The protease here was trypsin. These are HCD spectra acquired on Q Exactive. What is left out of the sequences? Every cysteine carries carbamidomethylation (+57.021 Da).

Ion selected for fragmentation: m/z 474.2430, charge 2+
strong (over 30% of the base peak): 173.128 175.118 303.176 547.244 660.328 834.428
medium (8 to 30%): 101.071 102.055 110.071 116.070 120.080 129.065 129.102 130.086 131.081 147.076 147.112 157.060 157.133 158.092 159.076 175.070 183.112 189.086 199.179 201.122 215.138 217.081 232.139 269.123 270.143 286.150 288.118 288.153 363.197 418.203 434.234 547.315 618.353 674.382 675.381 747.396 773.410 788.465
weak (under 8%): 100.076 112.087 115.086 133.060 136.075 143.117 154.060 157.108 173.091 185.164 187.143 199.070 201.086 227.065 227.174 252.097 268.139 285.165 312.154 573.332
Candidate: SSILEDQR (confidence 0.99)
Calculated mass: 946.4720 Da
Error: -0.6 ppm
Bond coverage: 6 of 7
Observed mass: 946.471 Da
Cleavage: one end was not made by the enzyme
Ion assignments: 175.118 y1; 303.176 y2; 418.203 y3; 547.244 y4; 660.328 y5; 773.410 y6; 175.070 b2; 288.153 b3; 157.108 y1-H2O; 158.092 y1-NH3; 285.165 y2-H2O; 286.150 y2-NH3; 157.060 b2-H2O; 270.143 b3-H2O; 147.076 a2; 173.128 internal SI-CO; 183.112 internal SI-H2O; 199.179 internal IL-CO; 201.122 internal SI; 227.174 internal IL; 101.071 imm. Q; 102.055 imm. E; 112.087 imm. R-NH3